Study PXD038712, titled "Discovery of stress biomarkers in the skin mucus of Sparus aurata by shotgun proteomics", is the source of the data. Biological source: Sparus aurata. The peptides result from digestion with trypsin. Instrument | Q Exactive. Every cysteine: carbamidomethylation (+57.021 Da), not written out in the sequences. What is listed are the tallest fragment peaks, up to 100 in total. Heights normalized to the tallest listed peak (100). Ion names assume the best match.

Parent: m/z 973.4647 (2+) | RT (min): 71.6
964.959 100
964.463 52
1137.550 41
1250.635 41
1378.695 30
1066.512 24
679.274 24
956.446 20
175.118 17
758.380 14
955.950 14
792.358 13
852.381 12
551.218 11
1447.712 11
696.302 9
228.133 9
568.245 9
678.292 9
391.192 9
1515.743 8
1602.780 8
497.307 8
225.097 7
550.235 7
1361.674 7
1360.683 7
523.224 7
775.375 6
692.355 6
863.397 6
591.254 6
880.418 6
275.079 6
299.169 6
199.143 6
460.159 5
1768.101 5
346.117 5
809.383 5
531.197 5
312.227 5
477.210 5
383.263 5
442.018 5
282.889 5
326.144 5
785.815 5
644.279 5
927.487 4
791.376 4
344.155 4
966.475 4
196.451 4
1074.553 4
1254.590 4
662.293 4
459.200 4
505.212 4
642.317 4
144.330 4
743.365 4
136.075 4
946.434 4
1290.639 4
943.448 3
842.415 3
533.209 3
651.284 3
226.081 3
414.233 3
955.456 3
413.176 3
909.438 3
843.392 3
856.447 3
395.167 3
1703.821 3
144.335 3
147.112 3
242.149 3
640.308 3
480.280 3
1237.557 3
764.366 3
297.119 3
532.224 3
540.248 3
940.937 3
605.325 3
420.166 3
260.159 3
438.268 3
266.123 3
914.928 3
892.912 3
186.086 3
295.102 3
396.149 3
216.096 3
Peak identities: 175.118 y1; 391.192 y3; 605.325 y5; 692.355 y6; 852.381 y7; 1066.512 y9; 1137.550 y10; 1250.635 y11; 1378.695 y12; 1515.743 y13; 758.380 y13^2; 1602.780 y14; 1703.821 y15; 909.438 y16^2; 344.155 b3; 568.245 b5; 696.302 b6; 809.383 b7; 880.418 b8; 1254.590 b11; 1360.683 y12-18; 1361.674 y12-17; 225.097 b2-18; 226.081 b2-17; 326.144 b3-18; 413.176 b4-18; 550.235 b5-18; 551.218 b5-17; 678.292 b6-18; 679.274 b6-17; 791.376 b7-18; 792.358 b7-17; 863.397 b8-17; 1237.557 b11-17; 540.248 a5; 964.463 prec-18^2; 964.959 prec-17^2; 216.096 int(NT); 242.149 int(QL); 266.123 int(HQ); 414.233 int(QLAT)
Potential peptides:
1. QNTSHQLATLCSTLSER, 90%
Molecular formula: C78H132N26O30S
Bond coverage: 13 of 16
From protein: Oxysterol-binding protein (LOC115575913, A0A671TYZ2)
Order not shown by the fragments: T9-L10, T13-L14, S15-E16